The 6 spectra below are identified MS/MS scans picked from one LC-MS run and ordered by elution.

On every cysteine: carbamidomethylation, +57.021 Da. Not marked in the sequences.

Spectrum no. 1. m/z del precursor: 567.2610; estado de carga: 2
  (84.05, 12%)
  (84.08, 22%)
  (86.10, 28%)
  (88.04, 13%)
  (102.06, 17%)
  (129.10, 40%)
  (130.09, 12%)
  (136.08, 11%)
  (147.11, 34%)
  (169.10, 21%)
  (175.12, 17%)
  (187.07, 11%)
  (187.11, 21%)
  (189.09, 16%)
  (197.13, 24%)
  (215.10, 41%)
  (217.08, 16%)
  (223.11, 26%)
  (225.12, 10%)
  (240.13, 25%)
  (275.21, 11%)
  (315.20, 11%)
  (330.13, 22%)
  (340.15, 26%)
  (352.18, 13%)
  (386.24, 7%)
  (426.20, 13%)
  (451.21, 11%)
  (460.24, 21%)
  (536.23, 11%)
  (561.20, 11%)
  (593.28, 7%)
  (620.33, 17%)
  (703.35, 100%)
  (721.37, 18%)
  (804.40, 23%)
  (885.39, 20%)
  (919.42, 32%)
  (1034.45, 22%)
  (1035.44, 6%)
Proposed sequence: VDDTPAEQMK (0.99)
Modifications: none
Molecular formula: C46H76N12O19S
Monoisotopic mass: 1132.5070 Da
Matched intensity: 61%
Peak identities: 703.35 y(6) | 215.10 b(2) | 129.10 y(1)-18 | 147.11 y(1) | 919.42 y(8) | 804.40 y(7) | 84.08 K-17 immonium | 330.13 b(3) | 1034.45 y(9) | 187.11 a(2) | 169.10 int(PA) | 102.06 E immonium | 189.09 int(DT-28) | 217.08 int(DT) | 352.18 y(6)^2+ | 88.04 D immonium | 426.20 int(PAEQ) | 130.09 y(1)-17 | 84.05 E-18 immonium | 451.21 y(8)-18^2+

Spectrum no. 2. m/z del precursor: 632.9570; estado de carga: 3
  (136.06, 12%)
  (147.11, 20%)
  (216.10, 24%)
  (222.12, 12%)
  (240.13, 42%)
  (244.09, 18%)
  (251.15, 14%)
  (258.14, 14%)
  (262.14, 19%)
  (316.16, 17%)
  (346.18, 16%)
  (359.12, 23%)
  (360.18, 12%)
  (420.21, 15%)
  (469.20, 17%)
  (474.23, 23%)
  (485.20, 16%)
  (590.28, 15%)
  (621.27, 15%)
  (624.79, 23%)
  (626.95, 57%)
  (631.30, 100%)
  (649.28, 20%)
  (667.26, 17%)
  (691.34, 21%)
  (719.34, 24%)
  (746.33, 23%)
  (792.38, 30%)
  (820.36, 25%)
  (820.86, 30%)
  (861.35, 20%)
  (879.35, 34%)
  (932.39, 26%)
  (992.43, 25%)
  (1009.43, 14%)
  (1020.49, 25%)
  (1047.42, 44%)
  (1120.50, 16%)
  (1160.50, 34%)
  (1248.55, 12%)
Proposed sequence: EKNDIHLDADDPNSADK (0.99)
Modifications: none
Molecular formula: C77H121N23O33
Monoisotopic mass: 1895.8497 Da
Matched intensity: 65%
Peak identities: 631.30 y(6) | 626.95 parent-18^3+ | 1047.42 y(10) | 240.13 b(2)-18 | 1160.50 y(11) | 820.86 y(15)^2+ isotope | 932.39 y(9) | 820.36 y(15)^2+ | 719.34 b(6)-18 | 746.33 y(7) | 474.23 b(8)-18^2+ | 861.35 y(8) | 649.28 y(12)^2+ | 147.11 y(1) | 262.14 y(2) | 469.20 b(4)-18 | 316.16 y(6)^2+ | 485.20 int(PNSAD) | 420.21 y(4) | 258.14 b(2) | 251.15 int(IH) | 360.18 b(6)-18^2+ | 1248.55 b(11)-18

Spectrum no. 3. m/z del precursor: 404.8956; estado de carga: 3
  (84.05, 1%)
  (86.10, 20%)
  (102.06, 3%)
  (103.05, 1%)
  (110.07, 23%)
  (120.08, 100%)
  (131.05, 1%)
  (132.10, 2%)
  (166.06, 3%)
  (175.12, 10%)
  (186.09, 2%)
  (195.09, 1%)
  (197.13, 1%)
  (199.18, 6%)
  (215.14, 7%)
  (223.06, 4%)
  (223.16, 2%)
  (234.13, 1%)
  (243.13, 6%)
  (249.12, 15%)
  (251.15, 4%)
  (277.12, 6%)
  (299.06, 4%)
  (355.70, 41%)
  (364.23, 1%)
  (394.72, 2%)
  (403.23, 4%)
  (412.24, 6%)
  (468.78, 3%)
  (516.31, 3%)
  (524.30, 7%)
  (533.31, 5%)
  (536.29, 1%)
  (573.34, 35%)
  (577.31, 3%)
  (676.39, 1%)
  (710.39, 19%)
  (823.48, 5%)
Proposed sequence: FEIIHGLLDR (0.99)
Modifications: none
Molecular formula: C56H89N15O15
Monoisotopic mass: 1211.6663 Da
Matched intensity: 91%
Peak identities: 120.08 F immonium | 355.70 y(6)^2+ | 573.34 y(5) | 110.07 H immonium | 86.10 L/I immonium | 710.39 y(6) | 249.12 a(2) | 175.12 y(1) | 215.14 int(EI-28) | 524.30 y(9)-18^2+ | 243.13 int(EI) | 412.24 y(7)^2+ | 277.12 b(2) | 533.31 y(9)^2+ | 823.48 y(7) | 251.15 int(IH) | 403.23 y(3) | 102.06 E immonium | 516.31 y(4) | 468.78 y(8)^2+ | 223.16 int(IH-28) | 364.23 int(IIH) | 84.05 E-18 immonium | 195.09 int(HG)

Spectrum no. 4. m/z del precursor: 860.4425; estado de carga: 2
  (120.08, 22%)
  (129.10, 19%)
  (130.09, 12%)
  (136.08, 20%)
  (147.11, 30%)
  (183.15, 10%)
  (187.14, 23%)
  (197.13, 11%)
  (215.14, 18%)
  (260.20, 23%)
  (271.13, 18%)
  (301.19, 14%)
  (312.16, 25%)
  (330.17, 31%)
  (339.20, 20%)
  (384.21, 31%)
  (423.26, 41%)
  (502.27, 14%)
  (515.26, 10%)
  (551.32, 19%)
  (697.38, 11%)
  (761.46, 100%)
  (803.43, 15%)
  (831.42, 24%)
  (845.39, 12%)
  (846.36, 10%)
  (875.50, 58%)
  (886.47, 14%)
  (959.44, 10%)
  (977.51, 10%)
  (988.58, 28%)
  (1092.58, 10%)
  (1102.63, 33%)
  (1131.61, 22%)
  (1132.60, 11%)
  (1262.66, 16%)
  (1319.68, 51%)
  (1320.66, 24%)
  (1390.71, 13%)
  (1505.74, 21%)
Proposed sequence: LTDAGCNLNPLQYIK (0.99)
Modifications: only the fixed ones
Molecular formula: C75H122N20O24S
Monoisotopic mass: 1718.8662 Da
Matched intensity: 70%
Peak identities: 761.46 y(6) | 875.50 y(7) | 1319.68 y(11) | 423.26 y(3) | 1102.63 y(9) | 330.17 b(3) | 147.11 y(1) | 988.58 y(8) | 312.16 b(3)-18 | 260.20 y(2) | 187.14 a(2) | 1505.74 y(13) | 339.20 int(PLQ) | 136.08 Y immonium | 551.32 y(4) | 129.10 y(1)-18 | 215.14 b(2) | 1262.66 y(10) | 502.27 int(PLQY) | 1390.71 y(12) | 130.09 y(1)-17 | 845.39 b(8) | 197.13 b(2)-18

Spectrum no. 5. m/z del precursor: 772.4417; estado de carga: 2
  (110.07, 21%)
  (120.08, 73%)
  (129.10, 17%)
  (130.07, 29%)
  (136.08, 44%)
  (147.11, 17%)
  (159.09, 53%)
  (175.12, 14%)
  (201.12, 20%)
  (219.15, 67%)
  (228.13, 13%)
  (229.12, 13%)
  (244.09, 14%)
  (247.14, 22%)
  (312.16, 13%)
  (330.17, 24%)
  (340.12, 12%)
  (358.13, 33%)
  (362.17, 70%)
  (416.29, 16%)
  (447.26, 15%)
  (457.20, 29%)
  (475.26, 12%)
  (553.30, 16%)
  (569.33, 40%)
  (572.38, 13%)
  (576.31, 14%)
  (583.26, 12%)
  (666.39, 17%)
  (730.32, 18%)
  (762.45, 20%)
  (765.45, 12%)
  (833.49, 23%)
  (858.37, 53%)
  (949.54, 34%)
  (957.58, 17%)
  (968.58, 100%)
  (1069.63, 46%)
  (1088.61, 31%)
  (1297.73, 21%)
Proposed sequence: FVN(deam)ITPAEVGVLVGK (0.99)
Modifications: deamidation on N3
Molecular formula: C72H118N16O21
Monoisotopic mass: 1542.8657 Da
Matched intensity: 50%
Peak identities: 968.58 y(10) | 120.08 F immonium | 362.17 b(3) | 219.15 a(2) | 1069.63 y(11) | 330.17 int(N(deam)IT) | 247.14 b(2) | 1297.73 y(13) | 201.12 int(N(deam)I-28) | 147.11 y(1) | 129.10 y(1)-18 | 416.29 y(4) | 553.30 int(PAEVGV) | 576.31 b(5) | 572.38 y(6) | 312.16 int(N(deam)IT-18) | 229.12 int(N(deam)I)

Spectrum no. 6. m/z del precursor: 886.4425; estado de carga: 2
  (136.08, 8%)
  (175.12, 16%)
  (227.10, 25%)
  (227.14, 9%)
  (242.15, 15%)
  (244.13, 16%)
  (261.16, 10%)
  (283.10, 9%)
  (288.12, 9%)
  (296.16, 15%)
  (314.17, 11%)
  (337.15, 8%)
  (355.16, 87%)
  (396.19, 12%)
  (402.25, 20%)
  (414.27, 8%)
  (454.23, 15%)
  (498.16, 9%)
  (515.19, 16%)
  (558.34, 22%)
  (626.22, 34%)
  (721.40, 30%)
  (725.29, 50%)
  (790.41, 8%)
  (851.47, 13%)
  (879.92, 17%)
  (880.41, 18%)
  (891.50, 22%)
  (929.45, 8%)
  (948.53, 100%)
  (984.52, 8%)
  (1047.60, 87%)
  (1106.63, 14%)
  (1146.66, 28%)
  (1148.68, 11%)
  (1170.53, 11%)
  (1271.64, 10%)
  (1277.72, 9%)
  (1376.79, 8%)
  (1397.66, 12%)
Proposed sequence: (pyro)-QCPEQVVGGIYGVLNR (0.99)
Modifications: cyclisation to pyroglutamate on the N-terminus
Molecular formula: C77H122N22O24S
Monoisotopic mass: 1770.8723 Da
Matched intensity: 69%
Peak identities: 948.53 y(9) | 355.16 int(PEQ) | 1047.60 y(10) | 725.29 b(6) | 626.22 b(5) | 721.40 y(6) | 1146.66 y(11) | 227.10 int(PE) | 558.34 y(5) | 891.50 y(8) | 402.25 y(3) | 515.19 int(CPEQ) | 175.12 y(1) | 454.23 int(PEQV) | 498.16 b(4) | 337.15 int(PEQ-18) | 136.08 Y immonium

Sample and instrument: Species sampled: Homo sapiens. Sample conditions: run type: fraction series; strain: Hep3B; material: cells; health: hepatocellular carcinoma; method: Q Exactive, data-dependent LC-MS/MS; fraction: fraction 13. The method of fragmentation was HCD.